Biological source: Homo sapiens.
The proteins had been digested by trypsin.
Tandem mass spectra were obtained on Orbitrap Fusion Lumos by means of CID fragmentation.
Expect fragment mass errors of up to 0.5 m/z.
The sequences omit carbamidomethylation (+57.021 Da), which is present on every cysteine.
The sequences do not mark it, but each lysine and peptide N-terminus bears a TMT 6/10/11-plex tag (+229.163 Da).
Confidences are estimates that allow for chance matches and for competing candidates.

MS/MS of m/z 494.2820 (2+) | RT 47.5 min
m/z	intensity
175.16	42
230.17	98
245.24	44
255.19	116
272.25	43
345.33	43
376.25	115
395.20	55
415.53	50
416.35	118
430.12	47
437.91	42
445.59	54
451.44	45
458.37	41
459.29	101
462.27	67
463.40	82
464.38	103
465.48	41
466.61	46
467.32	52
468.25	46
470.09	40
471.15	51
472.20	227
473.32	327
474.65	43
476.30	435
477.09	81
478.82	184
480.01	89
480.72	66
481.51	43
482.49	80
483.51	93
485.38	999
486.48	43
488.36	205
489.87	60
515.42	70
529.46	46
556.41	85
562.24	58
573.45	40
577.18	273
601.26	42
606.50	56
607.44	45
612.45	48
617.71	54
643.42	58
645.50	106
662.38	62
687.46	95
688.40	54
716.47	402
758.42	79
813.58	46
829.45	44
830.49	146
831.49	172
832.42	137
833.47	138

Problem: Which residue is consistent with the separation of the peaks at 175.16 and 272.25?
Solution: The separation is 97.09, consistent with proline (P) at residue mass 97.05.

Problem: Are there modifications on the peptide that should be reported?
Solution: The answer is no.

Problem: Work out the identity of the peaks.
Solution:
175.16,y(1)
255.19,y(2)-NH3
272.25,y(2)
459.29,b(3)
485.38,parent-H2O 2+
529.46,y(4)
612.45,y(5)-H2O
645.50,b(4)
687.46,y(6)
688.40,y(6) 13C
716.47,b(5)
813.58,b(6)

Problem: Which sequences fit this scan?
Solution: AGTWAPR
ID confidence: 0.90

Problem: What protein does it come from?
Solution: Alpha-1,6-mannosyl-glycoprotein 2-beta-N-acetylglucosaminyltransferase (MGAT2, Q10469), residues 110 to 116.

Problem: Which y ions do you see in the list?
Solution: y1, y2, y4 and y6.

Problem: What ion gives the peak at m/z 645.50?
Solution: At m/z 645.50: b(4), corresponding to the first 4 residues (AGTW), charge 1+.

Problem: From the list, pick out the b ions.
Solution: b3, b4, b5 and b6.